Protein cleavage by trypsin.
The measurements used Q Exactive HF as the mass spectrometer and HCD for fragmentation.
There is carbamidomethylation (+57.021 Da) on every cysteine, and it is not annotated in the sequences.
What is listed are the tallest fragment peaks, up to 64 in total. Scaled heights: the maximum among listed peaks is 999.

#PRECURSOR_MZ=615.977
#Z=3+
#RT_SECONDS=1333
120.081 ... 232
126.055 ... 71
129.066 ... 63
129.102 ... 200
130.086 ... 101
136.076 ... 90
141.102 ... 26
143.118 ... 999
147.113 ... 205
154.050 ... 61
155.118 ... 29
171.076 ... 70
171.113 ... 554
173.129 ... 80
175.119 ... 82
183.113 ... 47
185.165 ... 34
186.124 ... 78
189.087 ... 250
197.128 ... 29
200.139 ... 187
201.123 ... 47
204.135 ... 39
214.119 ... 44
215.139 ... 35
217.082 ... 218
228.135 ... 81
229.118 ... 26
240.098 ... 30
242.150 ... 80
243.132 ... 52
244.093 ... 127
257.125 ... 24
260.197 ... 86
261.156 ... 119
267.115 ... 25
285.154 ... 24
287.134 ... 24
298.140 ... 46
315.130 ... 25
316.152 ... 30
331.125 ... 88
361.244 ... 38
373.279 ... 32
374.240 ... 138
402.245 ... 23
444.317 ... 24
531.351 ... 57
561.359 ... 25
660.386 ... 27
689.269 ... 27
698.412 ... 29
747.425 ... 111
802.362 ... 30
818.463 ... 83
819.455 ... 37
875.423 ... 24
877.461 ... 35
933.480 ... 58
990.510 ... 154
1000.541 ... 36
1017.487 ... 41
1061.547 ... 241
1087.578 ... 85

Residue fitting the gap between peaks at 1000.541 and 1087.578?
The residue matching the gap of 87.037 is serine (S), residue mass 87.032.

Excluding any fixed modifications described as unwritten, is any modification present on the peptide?
None to report.

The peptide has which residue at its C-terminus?
Lysine [K].

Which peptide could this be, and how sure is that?
SENIDSISSNTHTVTIK
Est. probability: 0.99
Not ruled out: none close

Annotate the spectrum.
147.113 is y1 +K, 260.197 is y2 +I, 361.244 is y3 +T, 561.359 is y5 +TV, 1000.541 is y9, 1087.578 is y10 +S, 217.082 is b2 +SE, 331.125 is b3 +N, 129.102 is y1-H2O, 130.086 is y1-NH3, 189.087 is a2
Looks chimeric with: AVAGDASESALLK (2+), giving 171.113 is b2, 242.150 is b3, 373.279 is y3, 444.317 is y4, 531.351 is y5, 747.425 is y7, 818.463 is y8, 990.510 is y10, 1061.547 is y11